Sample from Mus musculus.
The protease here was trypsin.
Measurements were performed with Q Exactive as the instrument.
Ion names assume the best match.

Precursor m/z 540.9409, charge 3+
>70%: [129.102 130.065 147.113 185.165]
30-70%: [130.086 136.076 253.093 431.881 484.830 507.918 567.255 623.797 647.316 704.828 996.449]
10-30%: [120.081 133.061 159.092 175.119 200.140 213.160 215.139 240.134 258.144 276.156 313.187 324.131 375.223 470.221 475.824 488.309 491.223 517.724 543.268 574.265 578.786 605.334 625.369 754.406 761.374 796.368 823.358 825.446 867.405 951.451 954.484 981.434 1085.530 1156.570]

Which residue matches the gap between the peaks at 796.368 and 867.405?
The gap comes to 71.037. The residue that fits is alanine (A), residue mass 71.037.

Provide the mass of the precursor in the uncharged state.
Taking the proton mass 1.00728 off the m/z and then multiplying by 3 gives 1619.801 Da.

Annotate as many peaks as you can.
185.165 [a2], 147.113 [y1], 129.102 [y1-H2O], 567.255 [b10(2+)], 704.828 [y12(2+)], 253.093 [int(DH)], 130.086 [y1-NH3], 507.918 [y13(3+)], 647.316 [y11(2+)], 996.449 [b9], 431.881 [y11(3+)], 623.797 [b11(2+)], 213.160 [b2], 488.309 [y4], 761.374 [y13(2+)], 276.156 [y2], 313.187 [y5(2+)], 625.369 [y5], 258.144 [y2-H2O], 324.131 [int(DHA)], 1156.570 [y10], 578.786 [y10(2+)], 1085.530 [y9], 954.484 [y8], 375.223 [y3], 825.446 [y7], 470.221 [y12(3+)], 754.406 [y6], 796.368 [b7], 867.405 [b8], 543.268 [y9(2+)]

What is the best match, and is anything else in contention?
1. VLDHAMEAEHLVEK (almost certain)